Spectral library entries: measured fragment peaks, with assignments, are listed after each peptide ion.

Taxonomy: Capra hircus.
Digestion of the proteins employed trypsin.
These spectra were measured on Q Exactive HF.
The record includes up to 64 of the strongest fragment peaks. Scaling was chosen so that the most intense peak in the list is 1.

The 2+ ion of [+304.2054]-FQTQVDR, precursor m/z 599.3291
101.071=0.11 Q immonium
112.087=0.10 R-17 immonium
130.098=0.06
131.050=0.06
141.093=0.07
143.108=0.04
145.100=0.11
147.109=0.10
153.110=0.04
154.403=0.04
158.092=0.16 y(1)-17
159.104=0.07
163.111=0.10
165.118=0.06
175.119=0.96 y(1)
201.182=0.12
203.184=0.11
203.632=0.04
212.104=0.04 QT-18 internal
219.192=0.07
221.195=0.04
227.423=0.08
230.114=0.15 QT internal
273.121=0.13 y(2)-17
276.136=0.10
290.147=0.09 y(2)
290.782=0.04
304.223=0.07
305.208=0.07
323.140=0.04
332.191=0.04
341.145=0.05
358.171=0.04 QTQ internal
360.148=0.04
362.154=0.07
372.190=0.04 y(3)-17
386.212=0.04
389.214=0.10 y(3)
424.282=0.08 a(1)
452.279=0.27 b(1)
487.236=0.05
500.247=0.04 y(4)-17
517.273=0.07 y(4)
580.338=0.16 b(2)
618.321=0.16 y(5)
647.986=0.05
663.369=0.08 b(3)-18
681.379=0.06 b(3)
728.365=0.05 y(6)-18
729.352=0.11 y(6)-17
746.376=0.21 y(6)
791.419=0.04
809.448=0.10 b(4)
865.448=0.04
875.436=0.04
876.427=0.05
893.448=1.00
979.479=0.07
1037.543=0.07
1039.534=0.05
1049.549=0.06
1051.533=0.19
1055.551=0.19
1057.559=0.11
Conf.: 99%

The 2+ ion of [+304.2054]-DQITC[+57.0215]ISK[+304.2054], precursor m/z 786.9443
133.043=0.08 C(cam) immonium
139.087=0.07
141.092=0.07
141.103=0.08
143.103=0.08
145.100=0.18
147.109=0.21
149.117=0.10
157.097=0.04
159.105=0.06
163.111=0.08
165.118=0.07
201.182=0.60
203.183=0.34
205.190=0.25
219.192=0.27
221.195=0.12
223.201=0.15
227.426=0.06
233.132=0.04
244.093=0.07
246.128=0.05
262.086=0.08 TC[+57.0215] internal
305.208=0.11 whole tag
320.165=0.05
322.237=0.05
331.193=0.04
375.169=0.04 ITC[+57.0215] internal
419.239=0.04
420.235=1.00 b(1)
437.263=0.08
451.314=0.19 y(1)
520.301=0.16 a(2)
521.292=0.03
538.346=0.23 y(2)
547.297=0.04
548.294=0.69 b(2)
576.328=0.06
615.380=0.04
633.381=0.17 a(3)
643.370=0.04 b(3)-18
651.425=0.06 y(3)
661.378=0.36 b(3)
690.411=0.06
718.404=0.10
744.412=0.15 b(4)-18
759.430=0.04
762.425=0.16 b(4)
811.460=0.07 y(4)
813.439=0.07
831.447=0.12
894.464=0.12 a(5)
904.461=0.06
912.515=0.14 y(5)
922.457=0.24 b(5)
944.532=0.04
1035.543=0.11 b(6)
1104.556=0.06 b(7)-18
1122.556=0.05 b(7)
1153.646=0.06 y(7)
1250.655=0.05
1268.679=0.24
1354.700=0.05
1412.794=0.03
Conf.: 99%

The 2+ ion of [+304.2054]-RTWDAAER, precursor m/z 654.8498
102.055=0.10 E immonium
112.087=0.16 R-17 immonium
130.065=0.06
130.097=0.06
147.110=0.06
158.093=0.20 y(1)-17
159.091=0.06 W immonium
175.119=1.00 y(1)
201.183=0.10
203.184=0.09
205.190=0.08
219.193=0.04
221.194=0.04
223.202=0.05
226.119=0.09
227.422=0.10
269.125=0.11
287.135=0.12 y(2)-17
304.161=0.05 y(2)
322.237=0.04
340.160=0.06
358.173=0.05 y(3)-17
375.200=0.06 y(3)
403.159=0.07 TWD internal
419.287=0.12
429.209=0.06 y(4)-17
432.235=0.49 b(4)^2+
444.284=0.25
446.236=0.98 y(4)
461.310=0.12 b(1)
467.754=0.19 b(5)^2+
489.276=0.08
503.274=0.15 b(6)^2+
526.228=0.05
544.234=0.04 y(5)-17
545.336=0.05 b(2)-17
553.794=0.05
561.265=0.08 y(5)
567.792=0.10 b(7)^2+
576.802=0.05
624.837=0.15
632.836=0.04
633.837=0.08
646.335=0.67 prec-17^2+
747.331=0.12 y(6)
765.464=0.08
791.478=0.11
830.381=0.08 y(7)-18
846.435=0.32 b(4)-17
848.391=0.26 y(7)
863.465=0.69 b(4)
917.474=0.13 b(5)-17
934.501=0.13 b(5)
944.469=0.05
977.543=0.10 a(6)
987.466=0.15
988.493=0.07
1005.532=0.11 b(6)
1106.590=0.24 a(7)
1134.572=0.14 b(7)
1143.549=0.05
1145.559=0.09
1151.593=0.07
1152.589=0.10
Conf.: 99%

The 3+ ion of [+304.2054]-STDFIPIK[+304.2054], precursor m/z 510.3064
101.071=0.07
102.055=0.13
104.053=0.07
110.071=0.37
127.087=0.06
129.102=0.13
130.087=0.08
133.043=0.06
136.076=0.15
139.086=0.09
141.092=0.10
141.104=0.08
143.108=0.07
145.100=0.18
147.110=0.27
149.116=0.11
153.108=0.16
157.098=0.08
159.091=0.11
159.104=0.13
163.110=0.05
167.081=0.10
183.149=0.31
185.092=0.07
201.181=0.36
203.183=0.31
205.190=0.15
213.115=0.05
219.193=0.32
221.194=0.28
223.201=0.11
227.425=0.08
231.125=0.05
235.107=0.04
238.119=0.09
256.129=0.10
280.202=0.09
284.180=0.04
305.210=0.22 whole tag
323.220=0.13
324.667=0.05
331.232=0.06 y(3)^2+
364.218=0.09
374.231=0.16
392.240=0.07 b(1)
418.288=0.06
420.235=0.27
447.283=0.17
451.313=1.00 y(1)
465.310=0.05
466.333=0.20
493.291=0.07 b(2)
551.276=0.14
553.269=0.04
564.402=0.26 y(2)
590.303=0.06 b(3)-18
607.317=0.06
608.315=0.91 b(3)
661.448=0.23 y(3)
665.453=0.06
674.370=0.06
693.377=0.06
727.388=0.20 a(4)
755.385=0.27 b(4)
Conf.: 99%

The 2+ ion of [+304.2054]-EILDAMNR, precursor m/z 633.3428
101.071=0.06
102.055=0.13 E immonium
104.053=0.14 M immonium
110.071=0.07
112.087=0.08 R-17 immonium
127.086=0.05
136.076=0.05
139.087=0.06
141.093=0.07
145.101=0.11
147.109=0.16
149.117=0.05
155.082=0.05
158.093=0.10 y(1)-17
159.104=0.10
163.111=0.08
165.119=0.06
171.205=0.05
175.119=0.41 y(1)
201.181=0.29
203.085=0.07 AM internal
203.183=0.22
205.191=0.13
212.103=0.05
219.193=0.14
221.194=0.09
223.202=0.05
227.428=0.11
229.120=0.05 LD internal
243.133=0.04
255.111=0.07
272.136=0.20 y(2)-17
289.164=0.05 y(2)
300.158=0.09
301.157=0.05
305.211=0.10 whole tag
327.150=0.05
386.150=0.08
403.178=0.05 y(3)-17
406.257=0.09 a(1)
425.798=0.05
426.299=0.05
434.251=0.51 b(1)
451.320=0.06
474.211=0.08 y(4)-17
491.239=1.00 y(4)
491.330=0.06
519.340=0.06 a(2)
547.337=0.19 b(2)
606.269=0.13 y(5)
660.420=0.05 b(3)
719.353=0.16 y(6)
775.444=0.29 b(4)
832.436=0.28 y(7)
846.477=0.09 b(5)
943.470=0.08
961.477=0.53
1047.502=0.07
1101.583=0.06
1105.561=0.05
1117.553=0.05
1119.578=0.16
1123.584=0.14
1125.588=0.10
Conf.: 99%